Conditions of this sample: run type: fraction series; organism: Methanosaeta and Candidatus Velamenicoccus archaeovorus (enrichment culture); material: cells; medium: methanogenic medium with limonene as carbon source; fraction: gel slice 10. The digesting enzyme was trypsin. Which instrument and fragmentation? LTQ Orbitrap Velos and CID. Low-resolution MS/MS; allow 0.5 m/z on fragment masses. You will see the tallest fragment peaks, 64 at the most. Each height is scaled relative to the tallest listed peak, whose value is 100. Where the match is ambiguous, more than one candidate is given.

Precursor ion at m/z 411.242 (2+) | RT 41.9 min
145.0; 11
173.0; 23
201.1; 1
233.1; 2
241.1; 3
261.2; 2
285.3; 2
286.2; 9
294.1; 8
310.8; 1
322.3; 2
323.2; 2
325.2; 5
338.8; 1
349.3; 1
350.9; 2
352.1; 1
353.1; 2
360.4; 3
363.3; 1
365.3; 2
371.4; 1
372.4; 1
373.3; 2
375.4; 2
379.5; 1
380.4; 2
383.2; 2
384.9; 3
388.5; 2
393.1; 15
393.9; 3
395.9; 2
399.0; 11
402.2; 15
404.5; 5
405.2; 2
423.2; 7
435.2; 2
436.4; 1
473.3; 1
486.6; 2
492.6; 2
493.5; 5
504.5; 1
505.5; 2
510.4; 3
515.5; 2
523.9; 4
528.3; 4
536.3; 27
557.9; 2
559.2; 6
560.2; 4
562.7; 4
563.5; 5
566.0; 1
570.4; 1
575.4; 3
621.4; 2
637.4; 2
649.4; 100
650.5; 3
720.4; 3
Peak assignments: y2 +FK 294.1; y3 +E 423.2; y4 +L 536.3; y5 +L 649.4; y5^2 325.2; y6 +A 720.4; b2 +TA 173.0; b3 +L 286.2; b5 +LE 528.3; a2 145.0; parent-18^2 402.2; y5 13C 650.5
Putative peptide: TALLEFK, 99%
Calculated monoisotopic mass: 820.4695 Da
Explained intensity: 61%
Observed mass: 820.469 Da